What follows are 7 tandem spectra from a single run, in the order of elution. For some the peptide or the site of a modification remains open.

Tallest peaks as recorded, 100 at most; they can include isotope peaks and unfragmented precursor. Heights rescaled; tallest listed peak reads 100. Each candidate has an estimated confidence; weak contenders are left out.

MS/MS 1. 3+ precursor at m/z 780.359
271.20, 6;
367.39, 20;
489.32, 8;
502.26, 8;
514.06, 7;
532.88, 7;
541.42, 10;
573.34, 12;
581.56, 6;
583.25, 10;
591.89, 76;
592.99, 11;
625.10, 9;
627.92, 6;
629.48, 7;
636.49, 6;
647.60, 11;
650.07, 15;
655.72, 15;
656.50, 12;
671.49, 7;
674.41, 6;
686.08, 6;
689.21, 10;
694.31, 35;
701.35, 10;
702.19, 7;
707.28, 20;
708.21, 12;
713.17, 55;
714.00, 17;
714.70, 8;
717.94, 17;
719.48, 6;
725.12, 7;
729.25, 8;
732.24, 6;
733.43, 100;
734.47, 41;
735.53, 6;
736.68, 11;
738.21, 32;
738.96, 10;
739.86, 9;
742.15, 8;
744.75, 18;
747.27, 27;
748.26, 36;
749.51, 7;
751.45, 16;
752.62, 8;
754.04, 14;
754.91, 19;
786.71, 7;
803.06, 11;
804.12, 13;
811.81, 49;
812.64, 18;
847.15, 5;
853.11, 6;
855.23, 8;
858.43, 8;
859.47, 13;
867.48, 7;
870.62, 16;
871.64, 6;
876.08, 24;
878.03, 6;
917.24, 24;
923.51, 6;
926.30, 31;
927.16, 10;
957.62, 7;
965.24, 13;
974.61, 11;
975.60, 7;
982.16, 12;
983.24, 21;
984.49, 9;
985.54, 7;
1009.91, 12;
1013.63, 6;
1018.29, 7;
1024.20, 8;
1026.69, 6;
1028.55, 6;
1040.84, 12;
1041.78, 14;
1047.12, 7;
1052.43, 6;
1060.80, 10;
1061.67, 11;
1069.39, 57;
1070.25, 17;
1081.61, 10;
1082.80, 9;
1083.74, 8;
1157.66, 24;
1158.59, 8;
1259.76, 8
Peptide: TTGN(deam)NTKFYETPNHPFQGER
Probability: 40%
Alternative assignments: TTGNN(deam)TKFYETPNHPFQGER - 30%; anything else - 30%
Assignments for the first candidate: 367.39 -> y6++; 489.32 -> y4+ or b5+; 541.42 -> y9++ or y13+++; 573.34 -> b6-NH3+; 591.89 -> y10++; 636.49 -> y5+; 694.31 -> y17+++; 701.35 -> b7-NH3+; 713.17 -> y18+++; 733.43 -> y6+; 734.47 -> y6+ M+1; 738.21 -> y12++; 804.12 -> b14++; 811.81 -> y13++; 870.62 -> y7+; 871.64 -> y7+ M+1; 917.24 -> b16-H2O++ or y15-H2O++; 926.30 -> y15++ or b16++; 983.24 -> y16++; 1028.55 -> b9+; 1040.84 -> y17++; 1069.39 -> y18++; 1081.61 -> y9+; 1082.80 -> y9+ M+1; 1157.66 -> b10+; 1158.59 -> b10+ M+1

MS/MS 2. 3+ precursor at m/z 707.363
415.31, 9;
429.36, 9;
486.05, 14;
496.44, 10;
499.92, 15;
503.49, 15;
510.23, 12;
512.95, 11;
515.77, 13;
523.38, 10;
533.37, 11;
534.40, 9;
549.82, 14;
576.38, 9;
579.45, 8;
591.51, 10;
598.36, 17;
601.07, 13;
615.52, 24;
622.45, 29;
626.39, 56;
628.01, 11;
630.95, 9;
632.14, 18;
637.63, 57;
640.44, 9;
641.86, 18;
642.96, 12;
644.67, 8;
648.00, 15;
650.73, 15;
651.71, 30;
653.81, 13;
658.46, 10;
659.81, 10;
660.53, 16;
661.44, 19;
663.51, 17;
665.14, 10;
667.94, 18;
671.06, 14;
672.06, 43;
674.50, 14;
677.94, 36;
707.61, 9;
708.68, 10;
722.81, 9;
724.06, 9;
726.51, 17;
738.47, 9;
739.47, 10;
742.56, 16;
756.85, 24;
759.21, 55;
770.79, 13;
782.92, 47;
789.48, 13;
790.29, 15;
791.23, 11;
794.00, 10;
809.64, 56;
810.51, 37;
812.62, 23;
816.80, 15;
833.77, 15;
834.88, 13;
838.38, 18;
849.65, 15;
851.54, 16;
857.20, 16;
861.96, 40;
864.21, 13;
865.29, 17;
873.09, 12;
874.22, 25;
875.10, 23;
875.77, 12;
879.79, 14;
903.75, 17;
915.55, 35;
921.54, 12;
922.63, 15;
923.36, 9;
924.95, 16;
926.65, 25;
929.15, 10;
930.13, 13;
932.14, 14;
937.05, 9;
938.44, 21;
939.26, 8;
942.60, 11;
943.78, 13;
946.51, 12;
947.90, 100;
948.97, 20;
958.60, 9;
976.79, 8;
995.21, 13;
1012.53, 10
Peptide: LSATDN(deam)RGVPAVSDVSFDIR
Probability: 45%
Alternative assignments: LSATDNRGVPAVSDVSFDIR isolated at M+1 - 30%; anything else - 25%
Assignments for the first candidate: 626.39 -> b13-H2O++; 637.63 -> y5+; 759.21 -> b7+ or y14++; 851.54 -> y7+; 915.55 -> b9+; 924.95 -> y17++; 938.44 -> y8+; 939.26 -> y8+ M+1; 1012.53 -> b10+

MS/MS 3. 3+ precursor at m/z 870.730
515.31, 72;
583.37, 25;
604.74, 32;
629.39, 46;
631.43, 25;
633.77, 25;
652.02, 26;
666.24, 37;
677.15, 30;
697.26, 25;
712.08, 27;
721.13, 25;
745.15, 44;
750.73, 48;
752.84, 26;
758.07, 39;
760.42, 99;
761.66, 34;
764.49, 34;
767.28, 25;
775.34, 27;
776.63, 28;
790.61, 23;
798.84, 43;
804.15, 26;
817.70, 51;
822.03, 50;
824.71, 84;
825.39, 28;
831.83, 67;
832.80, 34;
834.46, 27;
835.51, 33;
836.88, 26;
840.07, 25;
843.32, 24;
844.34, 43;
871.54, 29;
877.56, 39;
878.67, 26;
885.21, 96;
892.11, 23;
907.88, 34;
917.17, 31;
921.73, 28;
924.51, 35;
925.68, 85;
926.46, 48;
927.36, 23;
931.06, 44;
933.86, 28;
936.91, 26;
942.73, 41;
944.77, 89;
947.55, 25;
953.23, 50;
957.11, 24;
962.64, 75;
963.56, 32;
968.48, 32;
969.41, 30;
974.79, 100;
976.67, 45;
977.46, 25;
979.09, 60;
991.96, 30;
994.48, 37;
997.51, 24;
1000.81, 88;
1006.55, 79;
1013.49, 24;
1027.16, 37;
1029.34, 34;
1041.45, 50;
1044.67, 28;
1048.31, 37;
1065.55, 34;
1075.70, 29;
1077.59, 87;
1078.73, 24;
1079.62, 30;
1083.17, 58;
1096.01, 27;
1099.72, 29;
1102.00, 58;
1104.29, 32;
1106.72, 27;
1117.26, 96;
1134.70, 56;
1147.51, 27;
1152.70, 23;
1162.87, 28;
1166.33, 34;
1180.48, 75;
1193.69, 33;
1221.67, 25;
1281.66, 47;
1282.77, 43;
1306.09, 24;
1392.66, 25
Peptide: FKGLGEMNPDQ(deam)LW(ox)DTTMNPENR
Probability: 25%
Alternative assignments: anything else - 75%
Assignments: 515.31 -> y4+; 629.39 -> y5+; 697.26 -> y11++; 760.42 -> y6+; 877.56 -> b8+; 878.67 -> b8+ M+1; 924.51 -> y15++; 962.64 -> y8+; 963.56 -> y8+ M+1; 1077.59 -> y9+; 1078.73 -> y9+ M+1; 1083.17 -> y18++; 1152.70 -> b20-H2O++; 1392.66 -> y11+

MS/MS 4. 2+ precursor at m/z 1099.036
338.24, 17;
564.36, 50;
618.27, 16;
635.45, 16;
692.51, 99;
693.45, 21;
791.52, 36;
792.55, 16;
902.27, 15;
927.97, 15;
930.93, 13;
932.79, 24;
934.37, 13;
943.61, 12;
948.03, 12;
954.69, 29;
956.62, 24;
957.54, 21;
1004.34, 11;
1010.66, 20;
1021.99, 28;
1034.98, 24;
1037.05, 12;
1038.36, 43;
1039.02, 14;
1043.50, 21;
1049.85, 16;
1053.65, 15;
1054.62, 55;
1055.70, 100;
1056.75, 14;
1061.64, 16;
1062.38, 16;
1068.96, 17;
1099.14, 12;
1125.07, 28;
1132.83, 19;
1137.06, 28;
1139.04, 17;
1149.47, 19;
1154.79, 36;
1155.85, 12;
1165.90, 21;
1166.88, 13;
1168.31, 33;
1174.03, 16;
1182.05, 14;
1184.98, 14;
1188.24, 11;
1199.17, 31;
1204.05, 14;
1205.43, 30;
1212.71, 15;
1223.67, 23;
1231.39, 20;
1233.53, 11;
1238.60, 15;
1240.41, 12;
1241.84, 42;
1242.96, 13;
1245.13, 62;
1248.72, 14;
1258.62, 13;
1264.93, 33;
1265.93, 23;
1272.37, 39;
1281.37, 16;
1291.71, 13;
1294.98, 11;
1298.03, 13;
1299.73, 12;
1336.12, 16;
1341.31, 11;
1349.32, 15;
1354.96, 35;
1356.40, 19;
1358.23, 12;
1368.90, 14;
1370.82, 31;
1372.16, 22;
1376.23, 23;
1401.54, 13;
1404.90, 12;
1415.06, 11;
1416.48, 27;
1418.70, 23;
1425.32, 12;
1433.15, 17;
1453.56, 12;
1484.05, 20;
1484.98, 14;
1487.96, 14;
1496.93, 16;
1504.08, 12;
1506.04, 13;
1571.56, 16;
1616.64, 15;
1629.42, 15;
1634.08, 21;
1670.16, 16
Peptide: GEIGDEIELSVTYVGAPEYR
Probability: 99%
Assignments: 338.24 -> y2+; 564.36 -> y4+; 635.45 -> y5+; 692.51 -> y6+; 693.45 -> y6+ M+1; 791.52 -> y7+; 792.55 -> y7+ M+1; 954.69 -> y8+; 956.62 -> b9+; 1043.50 -> b10+; 1055.70 -> y9+; 1056.75 -> y9+ M+1; 1154.79 -> y10+; 1155.85 -> y10+ M+1; 1241.84 -> y11+; 1242.96 -> y11+ M+1; 1354.96 -> y12+; 1484.05 -> y13+; 1484.98 -> y13+ M+1; 1487.96 -> b14-H2O+; 1506.04 -> b14+; 1634.08 -> b16+

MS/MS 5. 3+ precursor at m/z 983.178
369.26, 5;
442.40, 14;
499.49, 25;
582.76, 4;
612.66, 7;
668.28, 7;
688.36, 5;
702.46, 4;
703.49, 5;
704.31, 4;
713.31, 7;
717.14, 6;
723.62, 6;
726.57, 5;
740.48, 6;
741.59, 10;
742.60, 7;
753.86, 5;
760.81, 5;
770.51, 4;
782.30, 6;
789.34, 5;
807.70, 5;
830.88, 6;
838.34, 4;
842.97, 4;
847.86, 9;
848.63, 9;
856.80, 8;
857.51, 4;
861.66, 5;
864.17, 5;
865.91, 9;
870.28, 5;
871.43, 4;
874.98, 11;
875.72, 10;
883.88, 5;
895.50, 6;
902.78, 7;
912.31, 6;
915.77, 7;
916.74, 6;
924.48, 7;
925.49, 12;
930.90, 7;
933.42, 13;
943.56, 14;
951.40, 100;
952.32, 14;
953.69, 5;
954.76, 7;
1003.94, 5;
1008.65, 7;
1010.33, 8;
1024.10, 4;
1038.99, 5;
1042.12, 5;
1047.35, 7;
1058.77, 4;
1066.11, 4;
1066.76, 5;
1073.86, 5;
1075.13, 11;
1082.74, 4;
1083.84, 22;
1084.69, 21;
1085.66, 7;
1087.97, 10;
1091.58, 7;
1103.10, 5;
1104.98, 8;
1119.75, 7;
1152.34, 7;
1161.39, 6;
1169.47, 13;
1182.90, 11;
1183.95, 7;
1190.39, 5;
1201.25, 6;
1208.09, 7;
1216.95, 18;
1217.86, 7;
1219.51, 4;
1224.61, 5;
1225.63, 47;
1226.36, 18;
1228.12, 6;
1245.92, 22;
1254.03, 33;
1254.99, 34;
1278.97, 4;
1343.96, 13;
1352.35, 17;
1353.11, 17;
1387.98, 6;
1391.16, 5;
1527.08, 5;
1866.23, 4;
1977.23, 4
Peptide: ALDSHVVNGDSTVATNLAVLNDELGPVAR
Probability: 90%
Assignments: 442.40 -> y4+; 499.49 -> y5+; 612.66 -> y6+; 723.62 -> y7-H2O+; 741.59 -> y7+; 847.86 -> b17++; 856.80 -> y8+; 875.72 -> b9-H2O+; 933.42 -> b19++; 1008.65 -> b10+; 1066.76 -> y10-NH3+; 1083.84 -> y10+; 1182.90 -> y11+; 1183.95 -> y11+ M+1; 1254.03 -> b25++ or y12+

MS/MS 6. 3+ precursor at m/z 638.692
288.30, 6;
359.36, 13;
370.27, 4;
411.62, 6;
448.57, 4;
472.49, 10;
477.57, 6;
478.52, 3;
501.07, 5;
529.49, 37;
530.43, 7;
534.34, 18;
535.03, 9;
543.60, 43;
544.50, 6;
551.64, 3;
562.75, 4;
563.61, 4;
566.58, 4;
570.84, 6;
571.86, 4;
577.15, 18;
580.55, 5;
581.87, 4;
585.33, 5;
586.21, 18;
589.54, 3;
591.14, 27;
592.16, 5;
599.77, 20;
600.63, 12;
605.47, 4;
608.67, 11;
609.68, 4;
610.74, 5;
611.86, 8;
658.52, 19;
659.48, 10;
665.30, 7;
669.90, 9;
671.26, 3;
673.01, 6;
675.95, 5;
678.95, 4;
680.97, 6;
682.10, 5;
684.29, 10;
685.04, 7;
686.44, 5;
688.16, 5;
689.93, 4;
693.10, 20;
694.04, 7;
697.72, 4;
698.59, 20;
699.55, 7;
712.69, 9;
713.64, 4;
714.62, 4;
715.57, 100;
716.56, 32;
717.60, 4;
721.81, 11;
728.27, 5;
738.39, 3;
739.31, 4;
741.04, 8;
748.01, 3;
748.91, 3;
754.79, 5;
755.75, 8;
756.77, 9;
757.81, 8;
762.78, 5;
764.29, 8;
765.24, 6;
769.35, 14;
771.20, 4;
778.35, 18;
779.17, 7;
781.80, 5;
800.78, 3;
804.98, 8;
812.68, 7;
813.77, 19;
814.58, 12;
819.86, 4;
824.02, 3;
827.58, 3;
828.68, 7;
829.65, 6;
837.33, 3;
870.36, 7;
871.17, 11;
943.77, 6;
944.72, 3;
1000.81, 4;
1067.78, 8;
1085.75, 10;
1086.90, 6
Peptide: MRIALLGGTGDIGEGLALR isolated at M+1
Probability: 99%
Assignments: 359.36 -> y3+; 529.49 -> y5+; 530.43 -> y5+ M+1; 543.60 -> b11++; 591.14 -> b12-H2O++; 608.67 -> y13++; 658.52 -> y6+; 659.48 -> y6+ M+1; 693.10 -> b14++; 698.59 -> b6+; 699.55 -> b6+ M+1; 712.69 -> b15-H2O++ or y15-H2O++; 715.57 -> y7+; 716.56 -> y7+ M+1; 721.81 -> y15++ or b15++; 778.35 -> b16++; 812.68 -> b8+; 813.77 -> y17++ or b17++; 828.68 -> y8+; 1085.75 -> b11+; 1086.90 -> b11+ M+1

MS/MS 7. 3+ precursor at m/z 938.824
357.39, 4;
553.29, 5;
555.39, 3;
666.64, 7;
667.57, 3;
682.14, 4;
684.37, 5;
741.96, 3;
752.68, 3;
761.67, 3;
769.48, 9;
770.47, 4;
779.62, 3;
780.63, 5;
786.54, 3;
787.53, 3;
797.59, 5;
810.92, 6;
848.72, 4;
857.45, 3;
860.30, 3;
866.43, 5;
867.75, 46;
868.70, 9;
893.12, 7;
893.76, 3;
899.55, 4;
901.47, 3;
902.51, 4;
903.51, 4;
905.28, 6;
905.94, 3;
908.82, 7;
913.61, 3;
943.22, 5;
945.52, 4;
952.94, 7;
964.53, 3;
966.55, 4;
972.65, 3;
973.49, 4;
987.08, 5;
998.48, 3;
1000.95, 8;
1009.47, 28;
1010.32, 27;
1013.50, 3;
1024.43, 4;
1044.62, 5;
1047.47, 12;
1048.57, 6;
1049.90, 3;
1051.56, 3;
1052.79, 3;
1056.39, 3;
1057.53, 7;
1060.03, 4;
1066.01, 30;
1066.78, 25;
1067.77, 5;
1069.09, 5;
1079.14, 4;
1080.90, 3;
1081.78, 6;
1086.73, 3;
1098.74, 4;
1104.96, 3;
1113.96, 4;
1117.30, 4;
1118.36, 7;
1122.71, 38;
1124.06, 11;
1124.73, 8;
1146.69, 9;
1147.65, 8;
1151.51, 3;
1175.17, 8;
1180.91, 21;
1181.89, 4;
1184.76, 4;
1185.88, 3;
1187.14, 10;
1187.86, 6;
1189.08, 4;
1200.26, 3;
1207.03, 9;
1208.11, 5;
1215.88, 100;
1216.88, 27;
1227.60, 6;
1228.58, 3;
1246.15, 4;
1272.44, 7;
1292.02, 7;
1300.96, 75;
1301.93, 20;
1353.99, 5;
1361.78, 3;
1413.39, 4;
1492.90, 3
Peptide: none found

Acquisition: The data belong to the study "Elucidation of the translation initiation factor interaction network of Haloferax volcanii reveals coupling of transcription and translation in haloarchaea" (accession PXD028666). organism=Haloferax volcanii. The study maps the protein-protein interaction network of archaeal translation initiation factors and RNA polymerase subunits in Haloferax volcanii. N-terminally His6-tagged baits were overproduced in deletion or wild-type strains, affinity isolated under high salt, and co-isolated proteins identified by LC-MS/MS, with DHFR-overproducing and empty-vector strains as negative controls, in three biological replicates. Conditions of this sample: material: cytoplasmic extract, nickel affinity eluate; extract: His6-tag co-affinity isolation, tryptic digest. Protease for the digest: trypsin. Note that the data were acquired on LTQ Orbitrap Velos with CID fragmentation. MS2 resolution: low (0.5 m/z tolerance).